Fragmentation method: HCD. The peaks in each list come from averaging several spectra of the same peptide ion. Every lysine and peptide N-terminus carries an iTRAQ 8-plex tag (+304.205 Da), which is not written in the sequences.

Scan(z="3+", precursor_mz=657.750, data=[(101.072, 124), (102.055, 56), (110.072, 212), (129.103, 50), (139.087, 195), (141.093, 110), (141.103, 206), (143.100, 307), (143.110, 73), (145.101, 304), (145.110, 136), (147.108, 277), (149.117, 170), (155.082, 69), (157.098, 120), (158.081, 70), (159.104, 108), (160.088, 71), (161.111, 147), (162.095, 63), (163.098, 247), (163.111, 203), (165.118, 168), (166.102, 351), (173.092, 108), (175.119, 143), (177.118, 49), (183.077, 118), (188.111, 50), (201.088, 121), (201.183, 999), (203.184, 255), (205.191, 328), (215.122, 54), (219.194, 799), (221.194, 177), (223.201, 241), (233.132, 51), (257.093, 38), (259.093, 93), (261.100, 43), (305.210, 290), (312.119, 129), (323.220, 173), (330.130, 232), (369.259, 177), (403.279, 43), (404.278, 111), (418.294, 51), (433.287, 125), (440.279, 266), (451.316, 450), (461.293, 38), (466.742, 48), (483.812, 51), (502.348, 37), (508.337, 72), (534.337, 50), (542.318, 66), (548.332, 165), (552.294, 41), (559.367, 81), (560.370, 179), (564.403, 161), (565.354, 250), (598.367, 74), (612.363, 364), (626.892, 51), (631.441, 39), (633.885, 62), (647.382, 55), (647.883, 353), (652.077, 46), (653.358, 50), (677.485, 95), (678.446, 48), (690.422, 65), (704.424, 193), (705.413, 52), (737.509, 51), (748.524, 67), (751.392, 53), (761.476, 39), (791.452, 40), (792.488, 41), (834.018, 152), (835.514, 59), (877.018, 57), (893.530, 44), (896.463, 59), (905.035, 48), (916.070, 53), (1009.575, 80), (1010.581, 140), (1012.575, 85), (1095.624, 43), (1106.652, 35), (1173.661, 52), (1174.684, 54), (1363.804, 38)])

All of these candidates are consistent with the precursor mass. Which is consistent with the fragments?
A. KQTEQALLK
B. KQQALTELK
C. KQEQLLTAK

Option A, KQTEQALLK. The number of matched b and y ions is 13 for A, 7 for B and 5 for C.

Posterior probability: 0.99
Identified fragments:
101.072  Imm-Q
102.055  Imm-E
305.210  whole tag
369.259  b1^2+
433.287  b2^2+
451.316  y1
483.812  b3^2+
548.332  b4^2+
564.403  y2
612.363  b5^2+
647.883  b6^2+
652.077  prec-17^3+
677.485  y3
704.424  b7^2+
737.509  b1
748.524  y4
1106.652  y7